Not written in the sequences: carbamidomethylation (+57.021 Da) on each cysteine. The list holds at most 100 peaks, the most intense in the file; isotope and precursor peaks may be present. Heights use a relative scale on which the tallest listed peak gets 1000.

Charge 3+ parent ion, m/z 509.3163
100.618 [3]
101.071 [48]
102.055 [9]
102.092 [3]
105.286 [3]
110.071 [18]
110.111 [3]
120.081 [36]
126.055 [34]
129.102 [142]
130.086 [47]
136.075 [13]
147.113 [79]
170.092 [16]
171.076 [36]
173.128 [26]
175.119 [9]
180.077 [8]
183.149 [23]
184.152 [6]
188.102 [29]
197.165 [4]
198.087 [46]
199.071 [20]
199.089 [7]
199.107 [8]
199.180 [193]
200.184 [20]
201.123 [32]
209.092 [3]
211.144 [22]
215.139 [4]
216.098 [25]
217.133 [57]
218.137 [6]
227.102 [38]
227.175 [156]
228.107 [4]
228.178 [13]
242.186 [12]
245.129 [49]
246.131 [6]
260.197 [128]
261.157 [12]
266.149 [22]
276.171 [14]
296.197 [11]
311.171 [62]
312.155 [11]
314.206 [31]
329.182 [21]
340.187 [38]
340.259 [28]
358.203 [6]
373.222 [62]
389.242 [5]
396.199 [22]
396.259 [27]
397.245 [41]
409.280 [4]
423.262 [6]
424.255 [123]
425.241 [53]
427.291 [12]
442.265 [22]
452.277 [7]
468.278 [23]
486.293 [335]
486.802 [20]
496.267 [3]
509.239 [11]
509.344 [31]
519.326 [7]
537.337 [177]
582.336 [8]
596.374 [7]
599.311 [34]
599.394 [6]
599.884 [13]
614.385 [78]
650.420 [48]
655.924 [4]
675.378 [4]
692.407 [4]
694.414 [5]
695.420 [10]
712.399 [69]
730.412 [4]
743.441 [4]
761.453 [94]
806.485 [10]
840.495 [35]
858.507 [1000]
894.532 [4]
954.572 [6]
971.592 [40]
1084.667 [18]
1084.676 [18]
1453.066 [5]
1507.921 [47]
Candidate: QSLILLPFKPELK
Certainty: near certain, 99%
PTMs: none; Elemental formula: C74H124N16O18; Theoretical neutral mass: 1524.9280 Da; Mass error: -0.6 ppm; Matched intensity: 87%; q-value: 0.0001; Protein match: Apolipoprotein Bb, tandem duplicate 1 isoform X1 (apobb.1, A0A8M2B7H0); Protein positions: 1445-1457; Neutral mass: 1524.927 Da
Peaks accounted for:
mz,ion
101.071,a(1)
102.055,imm E
120.081,imm F
129.102,y(1)-H2O
130.086,y(1)-NH3
147.113,y(1)
173.128,int. SL-CO
183.149,int. LP-CO
184.152,int. LP-CO+i
188.102,a(2)
198.087,b(2)-H2O
199.071,b(2)-NH3
199.089,b(2)-H2O+i
199.107,int. PE-CO
199.180,int. LI-CO
200.184,int. LI-CO+i
201.123,int. SL
209.092,int. PE-H2O
211.144,int. LP
216.098,b(2)
217.133,int. PF-CO
218.137,int. PF-CO+i
227.102,int. PE
227.175,int. LI
228.107,int. PE+i
228.178,int. LI+i
242.186,y(2)-H2O
245.129,int. PF
246.131,int. PF+i
260.197,y(2)
276.171,int. FK
296.197,int. SLI-H2O
311.171,b(3)-H2O
312.155,b(3)-NH3
314.206,int. SLI
329.182,b(3)
340.187,int. PEL
340.259,int. LIL
373.222,int. PFK
389.242,y(3)
424.255,b(4)-H2O
425.241,b(4)-NH3
427.291,int. SLIL
442.265,b(4)
468.278,y(4)-H2O
486.293,y(4)
537.337,b(5)-H2O
596.374,y(5)-H2O
614.385,y(5)
650.420,b(6)-H2O
655.924,y(11)(2+)
712.399,int. PFKPEL
743.441,y(6)-H2O
761.453,y(6)
840.495,y(7)-H2O
858.507,y(7)
954.572,y(8)-NH3
971.592,y(8)
1084.676,y(9)

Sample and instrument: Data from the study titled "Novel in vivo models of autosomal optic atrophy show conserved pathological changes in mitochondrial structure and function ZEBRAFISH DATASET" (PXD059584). The sample was obtained from Danio rerio. The protease used was trypsin. Which instrument? Q Exactive. Fragments with a clear isotope pattern were recalculated as singly charged ions.